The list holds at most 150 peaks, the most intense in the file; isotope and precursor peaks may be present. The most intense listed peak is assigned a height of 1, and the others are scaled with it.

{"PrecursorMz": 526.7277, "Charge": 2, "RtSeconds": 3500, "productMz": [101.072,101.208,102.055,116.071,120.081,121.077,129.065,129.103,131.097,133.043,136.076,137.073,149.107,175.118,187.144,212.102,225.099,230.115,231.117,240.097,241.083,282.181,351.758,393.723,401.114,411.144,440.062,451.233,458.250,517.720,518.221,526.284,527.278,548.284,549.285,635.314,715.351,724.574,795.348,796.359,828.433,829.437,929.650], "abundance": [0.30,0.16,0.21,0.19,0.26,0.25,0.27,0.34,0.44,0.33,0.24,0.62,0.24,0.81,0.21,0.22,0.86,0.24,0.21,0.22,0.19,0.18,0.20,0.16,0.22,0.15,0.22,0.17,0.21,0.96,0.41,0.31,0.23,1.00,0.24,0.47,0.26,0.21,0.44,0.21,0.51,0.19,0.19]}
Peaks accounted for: 101.072 a1, 102.055 imm E, 120.081 imm F, 133.043 imm C(cam), 175.118 y1, 230.115 a2, 240.097 b2-18, 241.083 b2-17, 401.114 b3-17, 451.233 y3, 517.720 parent-18^2, 518.221 parent-18^2 isotope, 548.284 y4, 549.285 y4 isotope, 635.314 y5, 795.348 y6, 796.359 y6 isotope
Likeliest peptide: QEC(cam)SPFER (confident, 99%)
Elemental formula: C43H65N13O16S | Intensity explained: 48% | Cleavages seen: 5 of 7 | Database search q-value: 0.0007 | Residues whose order the peaks leave open: Q1-E2, F6-E7

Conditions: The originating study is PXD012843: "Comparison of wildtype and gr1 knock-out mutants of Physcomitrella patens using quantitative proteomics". The origin of the sample is Physcomitrium patens. The protein sample was treated with trypsin for digestion. MS instrument: Q Exactive | fragmentation: HCD.